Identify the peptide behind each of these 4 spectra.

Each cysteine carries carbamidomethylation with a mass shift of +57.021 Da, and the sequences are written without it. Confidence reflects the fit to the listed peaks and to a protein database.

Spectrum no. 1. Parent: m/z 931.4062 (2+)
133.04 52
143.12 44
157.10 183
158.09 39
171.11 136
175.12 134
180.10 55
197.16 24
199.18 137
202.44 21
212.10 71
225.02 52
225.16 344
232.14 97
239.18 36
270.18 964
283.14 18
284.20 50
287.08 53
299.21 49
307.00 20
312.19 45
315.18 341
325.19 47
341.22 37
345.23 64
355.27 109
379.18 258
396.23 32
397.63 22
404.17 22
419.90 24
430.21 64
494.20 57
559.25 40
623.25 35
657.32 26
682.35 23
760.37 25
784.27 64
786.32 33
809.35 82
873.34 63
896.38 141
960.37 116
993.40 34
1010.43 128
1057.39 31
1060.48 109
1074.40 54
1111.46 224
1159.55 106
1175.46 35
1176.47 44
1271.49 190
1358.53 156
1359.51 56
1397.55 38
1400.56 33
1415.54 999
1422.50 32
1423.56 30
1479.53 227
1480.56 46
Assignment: VGLIGSCTNSSYEDM[Oxidation]GR
Assignment confidence: near certain, 99%
Formula: C74H120N22O30S2
Calculated mass: 1860.7982 Da
Error: -0.2 ppm
Backbone bonds with an ion: 13 of 16
From protein: Aconitate hydratase, mitochondrial (Aco2, Q99KI0)
Position in protein: 379-395
Species: Mus musculus
Interpreted peaks:
mz,ion
1415.54,y13-CH4SO
270.18,b3
315.18,y3-CH4SO
379.18,y3
1479.53,y13
1111.46,y10-CH4SO
1271.49,y11-CH4SO
157.10,b2
1358.53,y12-CH4SO
896.38,y8-CH4SO
175.12,y1
960.37,y8
232.14,y2
873.34,y7
494.20,y4
1074.40,y9
133.04,imm C(cam)
284.20,internal GLI
158.09,y1-NH3
341.22,internal GLIG
1175.46,y10
623.25,y5
786.32,y6
1057.39,y9-NH3

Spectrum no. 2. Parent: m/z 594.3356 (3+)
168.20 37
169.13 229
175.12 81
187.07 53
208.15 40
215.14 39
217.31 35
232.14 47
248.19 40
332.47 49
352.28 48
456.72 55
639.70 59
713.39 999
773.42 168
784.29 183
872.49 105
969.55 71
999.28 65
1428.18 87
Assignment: RTGAIVDVPVGEELLGR
Assignment confidence: very likely, 90%
Formula: C77H133N23O25
Calculated mass: 1779.9843 Da
Error: +0.4 ppm
Backbone bonds with an ion: 6 of 16
From protein: ATP synthase F(1) complex subunit alpha, mitochondrial (Atp5f1a, Q03265)
Position in protein: 133-149
Species: Mus musculus
Interpreted peaks:
mz,ion
713.39,b7
773.42,y7
872.49,y8
175.12,y1
969.55,y9
187.07,internal GE
232.14,y2

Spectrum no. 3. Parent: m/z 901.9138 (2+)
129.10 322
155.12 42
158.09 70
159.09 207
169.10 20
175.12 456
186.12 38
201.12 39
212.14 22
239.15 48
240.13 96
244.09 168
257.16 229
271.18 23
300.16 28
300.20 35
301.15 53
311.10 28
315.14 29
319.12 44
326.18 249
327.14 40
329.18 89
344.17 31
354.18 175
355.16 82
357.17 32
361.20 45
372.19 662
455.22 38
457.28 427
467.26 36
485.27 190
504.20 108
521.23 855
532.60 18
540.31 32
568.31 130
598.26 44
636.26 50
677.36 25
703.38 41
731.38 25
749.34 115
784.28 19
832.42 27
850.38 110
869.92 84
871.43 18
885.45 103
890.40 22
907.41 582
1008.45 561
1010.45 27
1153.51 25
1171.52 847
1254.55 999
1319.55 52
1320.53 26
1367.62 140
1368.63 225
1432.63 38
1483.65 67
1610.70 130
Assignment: KGADIM[Oxidation]YTGTLDCWR
Assignment confidence: near certain, 99%
Formula: C77H119N21O25S2
Calculated mass: 1801.8127 Da
Error: +0.2 ppm
Backbone bonds with an ion: 13 of 14
From protein: ADP/ATP translocase 1 (Slc25a4, P48962)
Position in protein: 245-259
Species: Mus musculus
Interpreted peaks:
mz,ion
1254.55,y10-CH4SO
521.23,y3
1171.52,y9
372.19,b4
907.41,y7
1008.45,y8
175.12,y1
457.28,a5
257.16,b3
159.09,imm W
485.27,b5
354.18,b4-H2O
244.09,internal GAD
568.31,b6-CH4SO
1610.70,b14-H2O
749.34,y5
850.38,y6
504.20,y3-NH3
240.13,b3-NH3
869.92,precursor-CH4SO²⁺
355.16,b4-NH3
158.09,y1-NH3
636.26,y4
239.15,b3-H2O
361.20,y2
186.12,b2
467.26,b5-H2O
357.17,internal GADI
344.17,y2-NH3
311.10,internal M[Oxidation]Y
300.16,internal ADI
832.42,b8-CH4SO
1153.51,y9-H2O
169.10,b2-NH3

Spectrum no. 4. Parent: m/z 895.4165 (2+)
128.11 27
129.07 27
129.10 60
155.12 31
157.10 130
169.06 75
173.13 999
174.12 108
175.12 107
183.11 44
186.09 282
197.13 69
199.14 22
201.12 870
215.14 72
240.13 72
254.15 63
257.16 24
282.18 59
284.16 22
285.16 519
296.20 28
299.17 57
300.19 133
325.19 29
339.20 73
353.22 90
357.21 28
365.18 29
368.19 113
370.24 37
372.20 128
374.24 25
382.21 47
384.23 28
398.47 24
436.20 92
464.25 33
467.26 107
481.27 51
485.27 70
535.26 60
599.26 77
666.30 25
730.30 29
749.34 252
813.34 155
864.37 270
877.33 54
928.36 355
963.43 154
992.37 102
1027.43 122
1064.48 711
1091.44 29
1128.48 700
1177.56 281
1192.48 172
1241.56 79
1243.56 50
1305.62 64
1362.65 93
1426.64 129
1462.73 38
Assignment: TVVGQITVDM[Oxidation]MYGGM[Oxidation]R
Assignment confidence: very likely, 95%
Other possibilities: TVVGQITVDMM[Oxidation]YGGM[Oxidation]R [long shot, 5%]
Formula: C74H124N20O25S3
Calculated mass: 1788.8209 Da
Error: -1.3 ppm
Backbone bonds with an ion: 12 of 15
Interpreted peaks (top candidate):
mz,ion
173.13,a2
201.12,b2
1128.48,y10-CH4SO
285.16,internal VGQ
928.36,y8-CH4SO
1192.48,y10
813.34,y7-CH4SO
300.19,b3
1426.64,y13-CH4SO
372.20,y4-CH4SO
1027.43,y9-CH4SO
467.26,b5-H2O
175.12,y1
992.37,y8
436.20,y4
1241.56,y11-CH4SO
599.26,y5
339.20,b4-H2O
485.27,b5
535.26,y5-CH4SO
282.18,b3-H2O
299.17,internal GQI
877.33,y7
183.11,b2-H2O
730.30,y6
1091.44,y9
384.23,internal VVGQ
357.21,b4
666.30,y6-CH4SO

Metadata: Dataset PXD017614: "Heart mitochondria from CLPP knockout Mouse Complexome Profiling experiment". Taxonomy: Mus musculus. The digestion used trypsin. Acquired on Q Exactive. Fragments with a clear isotope pattern were recalculated as singly charged ions.